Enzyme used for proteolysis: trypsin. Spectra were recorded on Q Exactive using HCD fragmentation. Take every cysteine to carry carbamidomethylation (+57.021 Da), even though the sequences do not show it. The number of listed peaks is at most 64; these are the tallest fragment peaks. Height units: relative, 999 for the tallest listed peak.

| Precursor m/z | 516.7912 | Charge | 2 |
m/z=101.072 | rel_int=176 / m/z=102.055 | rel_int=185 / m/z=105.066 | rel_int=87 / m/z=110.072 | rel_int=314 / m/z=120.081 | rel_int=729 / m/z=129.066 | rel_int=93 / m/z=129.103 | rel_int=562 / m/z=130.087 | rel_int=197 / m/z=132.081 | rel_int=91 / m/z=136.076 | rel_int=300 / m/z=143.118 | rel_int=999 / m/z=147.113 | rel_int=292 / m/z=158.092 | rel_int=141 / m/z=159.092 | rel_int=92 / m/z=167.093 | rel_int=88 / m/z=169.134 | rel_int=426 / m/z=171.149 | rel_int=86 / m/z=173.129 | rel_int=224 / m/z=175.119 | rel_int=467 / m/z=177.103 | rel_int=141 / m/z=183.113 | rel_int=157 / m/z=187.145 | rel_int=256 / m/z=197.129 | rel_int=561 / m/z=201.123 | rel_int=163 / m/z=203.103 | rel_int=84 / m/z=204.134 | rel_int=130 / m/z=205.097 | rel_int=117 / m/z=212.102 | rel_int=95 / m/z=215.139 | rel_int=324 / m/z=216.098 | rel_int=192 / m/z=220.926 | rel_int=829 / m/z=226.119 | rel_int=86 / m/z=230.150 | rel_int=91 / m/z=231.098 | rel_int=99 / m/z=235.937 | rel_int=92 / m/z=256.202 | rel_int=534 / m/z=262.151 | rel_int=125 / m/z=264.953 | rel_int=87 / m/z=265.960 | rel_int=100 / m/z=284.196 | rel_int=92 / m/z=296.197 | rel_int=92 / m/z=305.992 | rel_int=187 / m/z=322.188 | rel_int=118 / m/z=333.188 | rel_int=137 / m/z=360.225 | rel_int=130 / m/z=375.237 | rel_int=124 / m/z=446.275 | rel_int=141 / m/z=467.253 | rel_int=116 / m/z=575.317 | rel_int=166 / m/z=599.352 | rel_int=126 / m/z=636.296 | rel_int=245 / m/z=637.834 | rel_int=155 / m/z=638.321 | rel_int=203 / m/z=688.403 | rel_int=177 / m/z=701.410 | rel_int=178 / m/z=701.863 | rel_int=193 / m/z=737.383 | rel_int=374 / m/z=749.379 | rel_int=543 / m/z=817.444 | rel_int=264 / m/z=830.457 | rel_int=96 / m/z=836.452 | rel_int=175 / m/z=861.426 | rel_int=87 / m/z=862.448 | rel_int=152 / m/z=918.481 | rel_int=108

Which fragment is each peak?
147.113 y(1), 204.134 y(2), 360.225 y(4), 638.321 y(6), 737.383 y(7), 836.452 y(8), 467.253 y(9)++, 197.129 b(2), 296.197 b(3), 129.103 y(1)-H2O, 130.087 y(1)-NH3, 169.134 a(2), 136.076 imm(Y)

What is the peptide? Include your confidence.
#1 VPVVYDGVGK (99%)